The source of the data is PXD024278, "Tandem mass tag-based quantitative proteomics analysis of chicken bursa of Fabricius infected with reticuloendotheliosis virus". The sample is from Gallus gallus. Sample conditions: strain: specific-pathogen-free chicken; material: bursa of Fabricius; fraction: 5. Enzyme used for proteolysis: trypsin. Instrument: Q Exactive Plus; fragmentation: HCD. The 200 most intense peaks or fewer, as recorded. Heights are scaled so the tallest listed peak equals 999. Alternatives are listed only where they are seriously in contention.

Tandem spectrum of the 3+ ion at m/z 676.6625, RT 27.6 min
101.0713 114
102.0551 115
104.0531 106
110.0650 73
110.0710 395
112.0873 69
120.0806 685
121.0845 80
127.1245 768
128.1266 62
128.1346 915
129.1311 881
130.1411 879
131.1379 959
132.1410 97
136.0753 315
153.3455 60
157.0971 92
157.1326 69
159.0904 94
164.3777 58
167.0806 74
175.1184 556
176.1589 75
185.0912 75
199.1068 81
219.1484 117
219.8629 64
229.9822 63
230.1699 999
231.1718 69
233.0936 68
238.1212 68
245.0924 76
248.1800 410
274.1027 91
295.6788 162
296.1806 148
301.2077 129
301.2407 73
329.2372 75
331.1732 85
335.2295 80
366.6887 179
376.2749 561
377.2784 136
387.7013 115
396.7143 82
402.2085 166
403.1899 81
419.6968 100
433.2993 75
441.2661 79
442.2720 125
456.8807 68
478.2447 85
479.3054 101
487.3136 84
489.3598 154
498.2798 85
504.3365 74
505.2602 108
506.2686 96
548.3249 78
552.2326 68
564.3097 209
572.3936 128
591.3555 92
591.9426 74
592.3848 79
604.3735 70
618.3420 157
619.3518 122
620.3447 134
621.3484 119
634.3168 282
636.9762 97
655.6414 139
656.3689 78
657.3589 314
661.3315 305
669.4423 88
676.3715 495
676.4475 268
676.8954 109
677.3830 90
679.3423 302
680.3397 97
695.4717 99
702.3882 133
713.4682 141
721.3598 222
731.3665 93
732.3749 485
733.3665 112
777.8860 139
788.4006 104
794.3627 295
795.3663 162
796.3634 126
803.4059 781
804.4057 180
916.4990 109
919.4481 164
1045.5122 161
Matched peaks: 175.1184 (y(1) +R); 618.3420 (y(5)); 661.3315 (b(5)); 732.3749 (b(6) +A); 803.4059 (b(7) +A); 916.4990 (b(8) +L); 919.4481 (y(8)-CH4SO); 101.0713 (Imm-Q); 102.0551 (Imm-E); 104.0531 (Imm-M); 112.0873 (Imm-R-NH3); 230.1699 (cleaved tag); 127.1245 (tag reporter); 128.1266 (tag reporter); 128.1346 (tag reporter); 129.1311 (tag reporter); 130.1411 (tag reporter); 131.1379 (tag reporter); 132.1410 (tag reporter 13C); 231.1718 (cleaved tag 13C); 804.4057 (b(7) 13C)
Top candidate: [TMT6plex]-DTSGAAALEM[Oxidation]MSQAMIR
Reliability: outside chance
Could also be: [TMT6plex]-DTSGAAALEMMSQAM[Oxidation]IR (outside chance); [TMT6plex]-DTSGAAALEMM[Oxidation]SQAMIR (outside chance)
Species: Gallus gallus; Precursor neutral mass: 2026.966 Da